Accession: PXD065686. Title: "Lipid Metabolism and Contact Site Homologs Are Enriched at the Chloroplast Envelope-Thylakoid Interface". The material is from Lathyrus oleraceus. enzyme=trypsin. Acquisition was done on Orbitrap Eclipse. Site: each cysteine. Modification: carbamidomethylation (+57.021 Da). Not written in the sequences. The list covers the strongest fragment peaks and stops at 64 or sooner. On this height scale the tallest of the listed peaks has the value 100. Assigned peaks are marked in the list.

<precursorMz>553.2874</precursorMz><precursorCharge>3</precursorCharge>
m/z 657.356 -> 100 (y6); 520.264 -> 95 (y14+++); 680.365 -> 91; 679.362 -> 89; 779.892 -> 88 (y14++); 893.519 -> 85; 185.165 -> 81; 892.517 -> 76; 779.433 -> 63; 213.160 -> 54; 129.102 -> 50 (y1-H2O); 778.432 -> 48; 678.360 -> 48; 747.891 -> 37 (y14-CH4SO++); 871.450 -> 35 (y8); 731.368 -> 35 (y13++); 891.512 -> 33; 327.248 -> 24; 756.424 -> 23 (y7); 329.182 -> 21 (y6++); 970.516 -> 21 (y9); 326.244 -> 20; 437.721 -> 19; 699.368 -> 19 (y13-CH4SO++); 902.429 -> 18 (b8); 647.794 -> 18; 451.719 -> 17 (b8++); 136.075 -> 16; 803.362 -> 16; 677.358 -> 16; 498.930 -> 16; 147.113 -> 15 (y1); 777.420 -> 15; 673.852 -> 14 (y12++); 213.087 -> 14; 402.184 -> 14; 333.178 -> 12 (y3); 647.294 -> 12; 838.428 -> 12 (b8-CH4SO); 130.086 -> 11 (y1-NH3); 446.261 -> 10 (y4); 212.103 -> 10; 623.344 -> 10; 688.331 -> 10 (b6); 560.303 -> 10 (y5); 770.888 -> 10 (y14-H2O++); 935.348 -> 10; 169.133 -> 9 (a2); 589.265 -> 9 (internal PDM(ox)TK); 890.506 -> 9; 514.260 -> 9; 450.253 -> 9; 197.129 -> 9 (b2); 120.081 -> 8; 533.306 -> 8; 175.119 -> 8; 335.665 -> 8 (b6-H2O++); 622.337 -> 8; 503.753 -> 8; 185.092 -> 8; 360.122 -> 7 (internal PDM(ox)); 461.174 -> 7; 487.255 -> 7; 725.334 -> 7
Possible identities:
1. VPDM(ox)TKVDVPNLGEK (0.99)
Precursor error: +0.7 ppm
Explained intensity: 42%
Cleavages seen: 11 of 14
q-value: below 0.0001
Protein: Uncharacterized protein (KIW84_052904, A0A9D4WRB0)
Residues: 181-195
Taxon: Pisum sativum